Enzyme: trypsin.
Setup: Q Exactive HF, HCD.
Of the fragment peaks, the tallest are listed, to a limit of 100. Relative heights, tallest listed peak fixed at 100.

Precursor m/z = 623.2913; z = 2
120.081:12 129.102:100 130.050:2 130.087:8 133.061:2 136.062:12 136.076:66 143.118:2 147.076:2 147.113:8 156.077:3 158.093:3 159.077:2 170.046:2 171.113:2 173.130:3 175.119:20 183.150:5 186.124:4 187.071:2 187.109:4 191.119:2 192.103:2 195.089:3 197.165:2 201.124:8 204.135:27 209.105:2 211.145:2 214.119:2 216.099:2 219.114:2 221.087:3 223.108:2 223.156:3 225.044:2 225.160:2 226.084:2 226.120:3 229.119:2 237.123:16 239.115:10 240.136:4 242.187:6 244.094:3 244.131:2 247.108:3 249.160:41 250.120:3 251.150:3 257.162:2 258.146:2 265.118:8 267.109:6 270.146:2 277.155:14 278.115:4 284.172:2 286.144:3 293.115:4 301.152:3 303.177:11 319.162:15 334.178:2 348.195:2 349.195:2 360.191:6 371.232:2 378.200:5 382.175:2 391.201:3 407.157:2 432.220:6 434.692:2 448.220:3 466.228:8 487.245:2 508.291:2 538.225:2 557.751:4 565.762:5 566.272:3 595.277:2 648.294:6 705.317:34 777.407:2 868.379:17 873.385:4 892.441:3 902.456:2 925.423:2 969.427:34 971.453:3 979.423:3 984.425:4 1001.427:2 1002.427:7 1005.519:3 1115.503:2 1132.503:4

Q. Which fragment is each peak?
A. 136.08: imm(Y), 158.09: y1-NH3, 175.12: y1, 249.16: a2, 277.16: b2, 303.18: y2, 360.19: b3-H2O, 378.20: b3, 432.22: y3, 434.69: y7^2, 648.29: y5, 705.32: y6, 868.38: y7, 969.43: y8

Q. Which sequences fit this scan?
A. {"IYTYGSEEQR": 0.99}